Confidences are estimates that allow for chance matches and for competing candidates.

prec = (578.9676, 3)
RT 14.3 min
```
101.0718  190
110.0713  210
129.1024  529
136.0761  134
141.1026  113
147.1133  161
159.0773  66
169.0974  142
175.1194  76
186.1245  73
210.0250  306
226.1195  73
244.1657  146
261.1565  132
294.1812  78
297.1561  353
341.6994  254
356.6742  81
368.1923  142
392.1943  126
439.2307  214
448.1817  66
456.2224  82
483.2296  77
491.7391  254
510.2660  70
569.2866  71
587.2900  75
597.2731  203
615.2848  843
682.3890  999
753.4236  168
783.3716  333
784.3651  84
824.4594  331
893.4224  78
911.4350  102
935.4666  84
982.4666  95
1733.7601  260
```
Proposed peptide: REGQGSPAQAAPQAAAPK, probability 0.90
Modifications: none
Mass error: +0.0 ppm
Backbone bonds with an ion: 8 of 17
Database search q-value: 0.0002
Source protein: Hyaluronan / mrna binding family protein (ACA1_114580, L8H3M3)
Precursor neutral mass: 1733.881 Da
Residues whose order the peaks leave open: R1-S6, P12-A16
What each peak is:
- y7, 682.39
- b6, 615.28
- y1-H2O, 129.10
- PAQ internal, 297.16
- b8, 783.37
- y9, 824.46
- b10++, 491.74
- y7++, 341.70
- PAQAA internal, 439.23
- b6-H2O, 597.27
- Q immonium, 101.07
- y8, 753.42
- y1, 147.11
- y2, 244.17
- PA internal, 169.10
- PAQA internal, 368.19
- b8++, 392.19
- PA-CO internal, 141.10
- b9, 911.44
- b10, 982.47
- b9++, 456.22
- b7++, 356.67
- b9-H2O, 893.42
- b10-NH3++, 483.23
- a6, 587.29
- PQ internal, 226.12

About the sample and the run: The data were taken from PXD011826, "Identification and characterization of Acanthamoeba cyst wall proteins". The origin of the sample is Acanthamoeba castellanii str. Neff. Sample details: strain: Neff; material: purified mature cyst walls. The protease used was trypsin.